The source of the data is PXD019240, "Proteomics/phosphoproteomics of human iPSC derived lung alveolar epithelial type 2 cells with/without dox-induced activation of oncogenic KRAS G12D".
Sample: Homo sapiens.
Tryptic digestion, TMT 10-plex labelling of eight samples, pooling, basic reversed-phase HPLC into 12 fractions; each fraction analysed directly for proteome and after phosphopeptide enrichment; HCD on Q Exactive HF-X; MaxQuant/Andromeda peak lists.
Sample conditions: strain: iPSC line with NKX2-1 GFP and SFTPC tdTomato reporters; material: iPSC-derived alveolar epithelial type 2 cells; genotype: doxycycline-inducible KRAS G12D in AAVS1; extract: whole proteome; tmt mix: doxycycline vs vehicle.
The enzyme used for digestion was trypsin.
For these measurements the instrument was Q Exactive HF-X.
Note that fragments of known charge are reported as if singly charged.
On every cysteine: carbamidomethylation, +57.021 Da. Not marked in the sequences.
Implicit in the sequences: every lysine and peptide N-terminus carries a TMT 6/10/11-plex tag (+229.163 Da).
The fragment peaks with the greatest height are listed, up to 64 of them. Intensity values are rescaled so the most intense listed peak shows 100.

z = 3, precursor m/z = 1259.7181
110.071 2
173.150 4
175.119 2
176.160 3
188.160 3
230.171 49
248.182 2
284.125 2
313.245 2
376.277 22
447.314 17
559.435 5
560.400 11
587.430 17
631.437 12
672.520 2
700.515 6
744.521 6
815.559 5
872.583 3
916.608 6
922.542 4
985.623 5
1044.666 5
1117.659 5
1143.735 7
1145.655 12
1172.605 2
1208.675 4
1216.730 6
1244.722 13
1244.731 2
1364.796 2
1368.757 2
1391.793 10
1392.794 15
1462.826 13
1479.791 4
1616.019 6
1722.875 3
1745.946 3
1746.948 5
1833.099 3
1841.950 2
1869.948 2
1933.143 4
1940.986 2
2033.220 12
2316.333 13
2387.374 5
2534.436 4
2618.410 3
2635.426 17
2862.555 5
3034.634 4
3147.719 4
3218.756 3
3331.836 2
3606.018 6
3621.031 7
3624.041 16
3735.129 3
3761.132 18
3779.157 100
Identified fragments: 376.277 y1; 447.314 y2; 560.400 y3; 631.437 y4; 744.521 y5; 815.559 y6; 916.608 y7; 1044.666 y8; 1143.735 y9; 1616.019 y11; 1933.143 y14; 587.430 b1; 700.515 b2; 985.623 b5; 1145.655 b6; 1244.722 b7; 1391.793 b8; 1462.826 b9; 1745.946 b12; 559.435 a1; 672.520 a2; 1117.659 a6; 1216.730 a7; 284.125 int(PAD); 230.171 tag ion; 1392.794 b8 isotope; 1746.948 b12 isotope
Assignment: KLGNNCVFAPADVTSEKDVQTALALAK
Probability: 0.99
Chemical formula: C156[13C]16H286N38[15N]4O49S
Mass error: +0.2 ppm
Intensity explained: 49%
Cleavages seen: 19 of 26
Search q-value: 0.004
Measured neutral mass: 3776.132 Da
Order not fixed by the main ion series: G3-N5, P10-D12, T14-E16, K17-D18